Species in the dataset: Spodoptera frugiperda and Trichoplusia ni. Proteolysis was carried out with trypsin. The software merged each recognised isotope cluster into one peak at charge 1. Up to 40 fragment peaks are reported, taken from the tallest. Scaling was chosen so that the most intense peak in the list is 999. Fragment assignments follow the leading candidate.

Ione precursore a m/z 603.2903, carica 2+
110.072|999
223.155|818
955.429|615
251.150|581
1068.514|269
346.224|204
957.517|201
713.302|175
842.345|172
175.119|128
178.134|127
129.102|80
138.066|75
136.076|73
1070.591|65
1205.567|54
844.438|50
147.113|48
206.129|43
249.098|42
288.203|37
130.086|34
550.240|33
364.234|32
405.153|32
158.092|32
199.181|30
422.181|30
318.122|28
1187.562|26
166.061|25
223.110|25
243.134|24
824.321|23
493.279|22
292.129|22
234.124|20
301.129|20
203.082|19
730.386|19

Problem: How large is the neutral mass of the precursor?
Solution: 1204.566 Da, calculated as (m/z − 1.00728) × 2.

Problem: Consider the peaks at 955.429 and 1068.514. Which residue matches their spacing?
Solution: The residue matching the gap of 113.085 is leucine or isoleucine (L/I), residue mass 113.084.

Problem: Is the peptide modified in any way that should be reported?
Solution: Yes. Present: carbamidomethylation on C8.

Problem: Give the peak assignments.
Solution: 175.119 -> y1 +R | 422.181 -> y3 +SC(+57.02) | 550.240 -> y4 +Q | 713.302 -> y5 +Y | 842.345 -> y6 +E | 955.429 -> y7 +L | 1068.514 -> y8 +L | 251.150 -> b2 +HL | 364.234 -> b3 +L | 493.279 -> b4 +E | 158.092 -> y1-NH3 | 318.122 -> y2-NH3 | 405.153 -> y3-NH3 | 346.224 -> b3-H2O | 223.155 -> a2 | 1205.567 -> precursor | 243.134 -> internal-LE | 292.129 -> internal-YQ | 110.072 -> Imm-H | 136.076 -> Imm-Y

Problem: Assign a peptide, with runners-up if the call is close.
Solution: {"HLLEYQSC(+57.02)R": "99%"}